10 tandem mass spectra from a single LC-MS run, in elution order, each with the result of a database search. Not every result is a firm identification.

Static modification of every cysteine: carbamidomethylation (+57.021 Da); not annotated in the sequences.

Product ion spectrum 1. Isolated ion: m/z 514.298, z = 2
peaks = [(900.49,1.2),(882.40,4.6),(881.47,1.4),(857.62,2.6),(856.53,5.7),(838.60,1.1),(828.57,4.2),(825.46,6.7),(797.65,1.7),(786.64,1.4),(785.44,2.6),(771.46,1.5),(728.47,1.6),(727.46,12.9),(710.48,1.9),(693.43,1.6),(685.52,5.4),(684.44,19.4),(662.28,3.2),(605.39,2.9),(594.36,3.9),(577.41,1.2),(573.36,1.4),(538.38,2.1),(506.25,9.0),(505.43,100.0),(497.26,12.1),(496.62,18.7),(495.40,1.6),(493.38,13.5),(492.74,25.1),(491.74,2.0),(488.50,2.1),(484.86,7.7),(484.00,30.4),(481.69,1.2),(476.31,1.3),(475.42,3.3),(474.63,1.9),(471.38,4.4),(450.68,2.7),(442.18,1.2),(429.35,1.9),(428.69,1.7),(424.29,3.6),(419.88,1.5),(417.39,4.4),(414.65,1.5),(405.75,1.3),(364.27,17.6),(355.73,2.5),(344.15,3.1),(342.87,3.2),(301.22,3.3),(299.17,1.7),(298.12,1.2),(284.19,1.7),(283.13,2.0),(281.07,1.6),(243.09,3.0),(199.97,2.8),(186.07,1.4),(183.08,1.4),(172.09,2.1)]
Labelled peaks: no ion series assigned
Possible identities: unknown

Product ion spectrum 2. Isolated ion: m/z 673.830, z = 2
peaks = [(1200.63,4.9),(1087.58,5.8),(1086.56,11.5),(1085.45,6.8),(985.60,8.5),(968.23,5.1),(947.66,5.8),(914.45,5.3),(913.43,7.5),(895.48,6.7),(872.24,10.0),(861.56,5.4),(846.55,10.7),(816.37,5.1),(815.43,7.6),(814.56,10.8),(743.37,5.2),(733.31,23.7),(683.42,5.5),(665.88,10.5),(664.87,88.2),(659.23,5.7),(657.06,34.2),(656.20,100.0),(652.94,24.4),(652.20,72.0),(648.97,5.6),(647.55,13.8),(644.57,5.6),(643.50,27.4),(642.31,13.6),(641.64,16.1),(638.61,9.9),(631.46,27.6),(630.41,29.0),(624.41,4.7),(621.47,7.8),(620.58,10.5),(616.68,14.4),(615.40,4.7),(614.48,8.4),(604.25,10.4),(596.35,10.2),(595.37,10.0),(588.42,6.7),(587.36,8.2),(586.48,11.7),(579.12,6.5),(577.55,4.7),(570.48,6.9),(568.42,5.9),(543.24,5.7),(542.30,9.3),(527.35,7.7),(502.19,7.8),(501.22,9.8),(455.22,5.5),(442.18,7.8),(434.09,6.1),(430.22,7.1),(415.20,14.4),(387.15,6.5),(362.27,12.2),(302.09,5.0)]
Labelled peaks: 362.27 [y(3)], 604.25 [y(5)], 733.31 [y(6)], 846.55 [y(7)], 595.37 [y(10)²⁺], 501.22 [b(4)], 614.48 [b(5)], 743.37 [b(6)], 872.24 [b(7)], 985.60 [b(8)], 1200.63 [b(10)], 596.35 [b(5)-H2O], 664.87 [prec-H2O²⁺]
Possible identities: {"[Carbamyl]-NQNTIEEINTK": "likely, 75%", "anything else": "long shot, 25%"}

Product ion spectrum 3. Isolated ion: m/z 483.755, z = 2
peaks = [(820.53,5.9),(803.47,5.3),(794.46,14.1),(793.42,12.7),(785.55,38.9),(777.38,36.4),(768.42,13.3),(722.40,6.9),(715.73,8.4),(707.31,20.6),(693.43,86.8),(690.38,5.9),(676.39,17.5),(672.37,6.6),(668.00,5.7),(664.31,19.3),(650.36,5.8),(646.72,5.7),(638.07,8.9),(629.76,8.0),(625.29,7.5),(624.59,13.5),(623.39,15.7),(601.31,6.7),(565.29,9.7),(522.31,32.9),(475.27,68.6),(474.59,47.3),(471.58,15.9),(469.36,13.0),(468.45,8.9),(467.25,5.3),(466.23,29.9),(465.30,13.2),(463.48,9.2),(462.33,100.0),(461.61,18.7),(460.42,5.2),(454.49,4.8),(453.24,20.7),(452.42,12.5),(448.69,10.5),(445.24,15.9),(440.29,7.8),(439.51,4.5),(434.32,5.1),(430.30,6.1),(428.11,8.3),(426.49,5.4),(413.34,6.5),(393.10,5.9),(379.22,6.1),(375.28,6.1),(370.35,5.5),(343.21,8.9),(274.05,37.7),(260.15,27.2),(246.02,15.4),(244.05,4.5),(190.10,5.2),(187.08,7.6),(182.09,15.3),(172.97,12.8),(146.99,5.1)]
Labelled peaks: 146.99 [y(1)], 260.15 [y(2)], 375.28 [y(3)], 522.31 [y(4)], 693.43 [y(5)], 440.29 [y(6)²⁺], 274.05 [b(2)], 445.24 [b(3)], 707.31 [b(5)], 820.53 [b(6)], 676.39 [y(5)-NH3], 428.11 [b(3)-NH3], 690.38 [b(5)-NH3], 803.47 [b(6)-NH3], 474.59 [prec-H2O²⁺]
Possible identities: {"SWK[Carbamyl]FDIK": "very likely, 90%"}
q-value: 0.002

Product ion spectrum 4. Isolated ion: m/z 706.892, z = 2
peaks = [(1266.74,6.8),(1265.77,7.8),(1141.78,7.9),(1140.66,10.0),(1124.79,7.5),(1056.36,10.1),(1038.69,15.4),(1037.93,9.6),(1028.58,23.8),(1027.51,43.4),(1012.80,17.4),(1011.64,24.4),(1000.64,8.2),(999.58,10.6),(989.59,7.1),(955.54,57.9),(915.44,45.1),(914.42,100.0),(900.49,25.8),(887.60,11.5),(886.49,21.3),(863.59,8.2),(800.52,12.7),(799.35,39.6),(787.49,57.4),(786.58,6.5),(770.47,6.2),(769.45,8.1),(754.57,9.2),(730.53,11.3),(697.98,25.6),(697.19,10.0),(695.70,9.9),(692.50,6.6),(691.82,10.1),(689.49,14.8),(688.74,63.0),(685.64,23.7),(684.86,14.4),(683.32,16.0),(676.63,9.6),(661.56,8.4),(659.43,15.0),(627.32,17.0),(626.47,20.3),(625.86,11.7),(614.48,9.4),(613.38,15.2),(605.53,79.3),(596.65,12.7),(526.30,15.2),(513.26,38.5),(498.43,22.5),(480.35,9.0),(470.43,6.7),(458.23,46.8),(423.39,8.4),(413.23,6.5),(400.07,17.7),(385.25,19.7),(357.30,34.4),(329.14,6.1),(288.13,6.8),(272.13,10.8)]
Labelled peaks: 357.30 [y(3)], 458.23 [y(4)], 659.43 [y(6)], 730.53 [y(7)], 787.49 [y(8)], 900.49 [y(9)], 329.14 [b(3)], 400.07 [b(4)], 513.26 [b(5)], 626.47 [b(6)], 683.32 [b(7)], 754.57 [b(8)], 955.54 [b(10)], 1056.36 [b(11)], 769.45 [y(8)-H2O], 697.98 [prec-H2O²⁺]
Possible identities: {"[Carbamyl]-DAVAIIGANSTPLK": "very likely, 85%", "anything else": "long shot, 15%"}
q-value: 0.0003

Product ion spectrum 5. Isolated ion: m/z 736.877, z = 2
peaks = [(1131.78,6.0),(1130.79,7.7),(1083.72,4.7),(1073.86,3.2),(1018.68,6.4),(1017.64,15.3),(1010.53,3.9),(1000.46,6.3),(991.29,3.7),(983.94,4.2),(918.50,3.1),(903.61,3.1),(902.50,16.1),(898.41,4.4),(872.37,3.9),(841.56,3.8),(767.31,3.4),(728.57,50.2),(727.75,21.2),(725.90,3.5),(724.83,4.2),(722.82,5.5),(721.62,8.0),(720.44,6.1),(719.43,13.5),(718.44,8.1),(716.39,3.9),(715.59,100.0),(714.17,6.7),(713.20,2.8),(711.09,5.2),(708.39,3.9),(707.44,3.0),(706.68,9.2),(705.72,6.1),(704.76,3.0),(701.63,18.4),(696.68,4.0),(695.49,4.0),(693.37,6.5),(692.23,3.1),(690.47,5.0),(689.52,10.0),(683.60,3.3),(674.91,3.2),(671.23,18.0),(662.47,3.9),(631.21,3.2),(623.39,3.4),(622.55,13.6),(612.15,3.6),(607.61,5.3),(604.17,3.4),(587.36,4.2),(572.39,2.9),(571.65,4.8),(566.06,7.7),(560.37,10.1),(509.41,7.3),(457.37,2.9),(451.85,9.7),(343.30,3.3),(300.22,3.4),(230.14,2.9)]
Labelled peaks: 560.37 [y(5)], 689.52 [y(6)], 902.50 [y(8)], 451.85 [y(8)²⁺], 1017.64 [y(9)], 1130.79 [y(10)], 622.55 [y(11)²⁺], 230.14 [b(1)], 343.30 [b(2)], 727.75 [prec-H2O²⁺], 690.47 [y(6) M+1], 903.61 [y(8) M+1], 1018.68 [y(9) M+1], 1131.78 [y(10) M+1]
Possible identities: {"[Carbamyl]-WILDNVEGAREK": "very likely, 90%"}
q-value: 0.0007

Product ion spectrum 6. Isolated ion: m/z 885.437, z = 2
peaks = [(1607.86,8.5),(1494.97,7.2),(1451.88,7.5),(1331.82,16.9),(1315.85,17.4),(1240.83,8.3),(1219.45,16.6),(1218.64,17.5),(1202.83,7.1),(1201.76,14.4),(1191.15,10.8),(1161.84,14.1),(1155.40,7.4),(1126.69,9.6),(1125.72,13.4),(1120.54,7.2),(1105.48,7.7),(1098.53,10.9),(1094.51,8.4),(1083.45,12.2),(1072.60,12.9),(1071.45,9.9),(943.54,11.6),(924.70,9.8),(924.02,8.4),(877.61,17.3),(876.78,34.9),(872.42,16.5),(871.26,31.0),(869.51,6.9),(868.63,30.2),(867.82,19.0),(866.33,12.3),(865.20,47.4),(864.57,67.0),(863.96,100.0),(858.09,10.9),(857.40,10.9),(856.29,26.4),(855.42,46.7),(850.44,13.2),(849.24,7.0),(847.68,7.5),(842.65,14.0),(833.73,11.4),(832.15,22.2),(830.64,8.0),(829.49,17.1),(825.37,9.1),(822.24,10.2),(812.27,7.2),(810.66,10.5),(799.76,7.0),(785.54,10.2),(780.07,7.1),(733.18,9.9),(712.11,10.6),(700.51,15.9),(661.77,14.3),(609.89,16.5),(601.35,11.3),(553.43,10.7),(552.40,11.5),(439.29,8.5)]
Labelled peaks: 439.29 [y(3)], 552.40 [y(4)], 1125.72 [y(9)], 1240.83 [y(10)], 829.49 [b(7)], 943.54 [b(8)], 1071.45 [b(9)], 1218.64 [b(10)], 609.89 [b(10)²⁺], 1331.82 [b(11)], 1494.97 [b(12)], 1201.76 [b(10)-NH3], 876.78 [prec-H2O²⁺], 830.64 [b(7) M+1], 1126.69 [y(9) M+1], 1202.83 [b(10)-NH3 M+1], 1219.45 [b(10) M+1]
Possible identities: {"[Carbamyl]-QAMRDALNQFLYEK": "likely, 80%", "anything else": "long shot, 20%"}

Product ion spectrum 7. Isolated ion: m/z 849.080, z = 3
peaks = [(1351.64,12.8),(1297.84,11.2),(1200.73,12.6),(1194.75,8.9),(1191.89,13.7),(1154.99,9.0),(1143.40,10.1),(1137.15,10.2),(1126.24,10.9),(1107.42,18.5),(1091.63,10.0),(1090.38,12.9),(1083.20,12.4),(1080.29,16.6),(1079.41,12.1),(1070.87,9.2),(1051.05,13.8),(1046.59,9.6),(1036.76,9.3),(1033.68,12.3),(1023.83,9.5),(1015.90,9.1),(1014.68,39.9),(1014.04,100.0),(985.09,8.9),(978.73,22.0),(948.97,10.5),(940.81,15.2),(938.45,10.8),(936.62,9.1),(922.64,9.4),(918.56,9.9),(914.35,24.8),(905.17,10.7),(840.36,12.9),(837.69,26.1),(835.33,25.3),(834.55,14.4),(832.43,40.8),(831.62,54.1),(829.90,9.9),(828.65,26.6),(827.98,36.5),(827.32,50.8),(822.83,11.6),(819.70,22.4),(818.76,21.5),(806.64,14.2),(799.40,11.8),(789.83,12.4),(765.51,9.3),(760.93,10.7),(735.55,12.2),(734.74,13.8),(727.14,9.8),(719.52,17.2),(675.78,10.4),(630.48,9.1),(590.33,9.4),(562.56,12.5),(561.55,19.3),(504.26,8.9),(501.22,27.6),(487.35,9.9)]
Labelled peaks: 1033.68 [y(10)], 914.35 [y(18)²⁺], 978.73 [y(19)²⁺], 1014.04 [y(20)²⁺], 1070.87 [y(21)²⁺], 590.33 [b(5)], 719.52 [b(6)], 1107.42 [b(21)²⁺], 630.48 [y(6)-H2O], 918.56 [y(9) or a(8)]
Possible identities: {"[Carbamyl]-DCSIAEINPLVVTGDGNVMALDAK": "toss-up, 40%", "anything else": "toss-up, 60%"}

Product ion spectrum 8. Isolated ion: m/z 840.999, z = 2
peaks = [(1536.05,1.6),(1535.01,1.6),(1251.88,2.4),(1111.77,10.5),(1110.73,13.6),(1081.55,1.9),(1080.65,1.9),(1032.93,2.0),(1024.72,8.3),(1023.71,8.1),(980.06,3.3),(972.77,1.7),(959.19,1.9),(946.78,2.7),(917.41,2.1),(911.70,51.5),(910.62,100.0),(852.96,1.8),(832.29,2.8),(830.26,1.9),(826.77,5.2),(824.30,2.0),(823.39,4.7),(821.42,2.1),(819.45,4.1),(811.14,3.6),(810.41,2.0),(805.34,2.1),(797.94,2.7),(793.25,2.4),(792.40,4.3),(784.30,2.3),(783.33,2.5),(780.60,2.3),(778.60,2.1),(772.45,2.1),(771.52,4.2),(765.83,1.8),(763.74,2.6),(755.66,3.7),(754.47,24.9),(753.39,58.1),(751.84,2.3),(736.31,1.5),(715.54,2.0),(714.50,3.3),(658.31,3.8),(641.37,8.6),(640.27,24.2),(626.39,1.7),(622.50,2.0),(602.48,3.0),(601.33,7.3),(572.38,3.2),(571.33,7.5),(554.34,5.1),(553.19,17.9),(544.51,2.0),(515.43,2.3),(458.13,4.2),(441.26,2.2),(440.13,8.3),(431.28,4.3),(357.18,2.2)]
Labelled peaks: 431.28 [y(5)], 544.51 [y(6)], 601.33 [y(7)], 714.50 [y(8)], 910.62 [y(10)], 1023.71 [y(11)], 1110.73 [y(12)], 357.18 [b(3)], 458.13 [b(4)], 571.33 [b(5)], 658.31 [b(6)], 771.52 [b(7)], 1080.65 [b(10)], 440.13 [b(4)-H2O], 553.19 [b(5)-H2O], 640.27 [b(6)-H2O], 753.39 [b(7)-H2O], 572.38 [b(5) M+1], 602.48 [y(7) M+1], 641.37 [b(6)-H2O M+1], 754.47 [b(7)-H2O M+1], 772.45 [b(7) M+1], 911.70 [y(10) M+1], 1111.77 [y(12) M+1]
Possible identities: {"[Carbamyl]-IAETLSIPVIGIGAGVK": "likely, 80%", "anything else": "long shot, 20%"}

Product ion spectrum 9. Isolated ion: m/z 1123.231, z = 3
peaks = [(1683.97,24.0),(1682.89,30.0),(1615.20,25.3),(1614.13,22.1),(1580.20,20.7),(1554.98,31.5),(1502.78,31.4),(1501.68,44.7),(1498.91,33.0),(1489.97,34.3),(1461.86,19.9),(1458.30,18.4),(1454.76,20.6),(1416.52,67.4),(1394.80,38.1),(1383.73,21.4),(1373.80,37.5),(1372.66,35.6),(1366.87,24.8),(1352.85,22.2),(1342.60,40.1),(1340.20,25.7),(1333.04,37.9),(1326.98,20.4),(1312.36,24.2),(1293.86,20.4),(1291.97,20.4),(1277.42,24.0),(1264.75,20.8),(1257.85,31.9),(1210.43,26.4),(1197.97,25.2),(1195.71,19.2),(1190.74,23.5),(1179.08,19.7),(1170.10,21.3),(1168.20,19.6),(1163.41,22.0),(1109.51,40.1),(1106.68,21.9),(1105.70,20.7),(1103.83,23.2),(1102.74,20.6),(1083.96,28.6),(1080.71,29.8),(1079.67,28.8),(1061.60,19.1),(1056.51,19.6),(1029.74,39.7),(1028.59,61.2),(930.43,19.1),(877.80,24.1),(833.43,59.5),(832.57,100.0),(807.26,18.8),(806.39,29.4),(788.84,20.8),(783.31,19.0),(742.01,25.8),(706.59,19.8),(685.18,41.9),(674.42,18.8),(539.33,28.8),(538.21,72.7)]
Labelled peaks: no ion series assigned
Possible identities: unassigned

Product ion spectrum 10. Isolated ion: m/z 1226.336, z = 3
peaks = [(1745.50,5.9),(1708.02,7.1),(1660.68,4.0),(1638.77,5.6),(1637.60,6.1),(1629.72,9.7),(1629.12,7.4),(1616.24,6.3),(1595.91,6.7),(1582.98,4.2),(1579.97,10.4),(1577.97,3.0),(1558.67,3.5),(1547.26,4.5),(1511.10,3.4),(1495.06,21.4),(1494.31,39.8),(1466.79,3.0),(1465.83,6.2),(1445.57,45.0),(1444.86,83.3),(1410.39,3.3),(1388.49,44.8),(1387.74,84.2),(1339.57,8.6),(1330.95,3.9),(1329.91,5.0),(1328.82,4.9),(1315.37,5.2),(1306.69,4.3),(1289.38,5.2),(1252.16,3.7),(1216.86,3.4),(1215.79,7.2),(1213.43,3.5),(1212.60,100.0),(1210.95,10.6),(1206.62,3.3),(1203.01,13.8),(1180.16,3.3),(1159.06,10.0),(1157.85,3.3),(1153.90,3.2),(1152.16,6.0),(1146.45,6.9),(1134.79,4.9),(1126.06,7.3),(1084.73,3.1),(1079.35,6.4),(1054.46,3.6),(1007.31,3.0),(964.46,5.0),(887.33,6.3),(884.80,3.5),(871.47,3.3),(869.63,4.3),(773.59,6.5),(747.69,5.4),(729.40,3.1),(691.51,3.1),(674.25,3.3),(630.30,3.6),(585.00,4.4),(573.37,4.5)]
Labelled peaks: 1159.06 [y(10)], 1215.79 [y(11)], 1328.82 [y(12)], 1708.02 [y(15)], 1494.31 [y(28)²⁺], 691.51 [b(6)], 1410.39 [b(26)²⁺], 1577.97 [y(14)-NH3], 1387.74 [b(13) or y(26)²⁺], 1216.86 [y(11) M+1]
Possible identities: {"[Carbamyl]-YAGLDKVNPSSVILSGVLLLEHLGWNEAADLVIK": "toss-up, 40%", "anything else": "toss-up, 60%"}

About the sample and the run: The sample derives from Bacillus subtilis subsp. subtilis str. 168. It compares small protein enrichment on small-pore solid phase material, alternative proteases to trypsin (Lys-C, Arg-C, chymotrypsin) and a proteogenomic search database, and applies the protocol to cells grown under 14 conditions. Experimental condition: strain: 168 trp+; material: cells; extract: Lys-C digest; method: LTQ Orbitrap Elite, CID. enzyme=trypsin. Fragment ions were generated by CID. Low-resolution MS/MS; allow 0.5 m/z on fragment masses.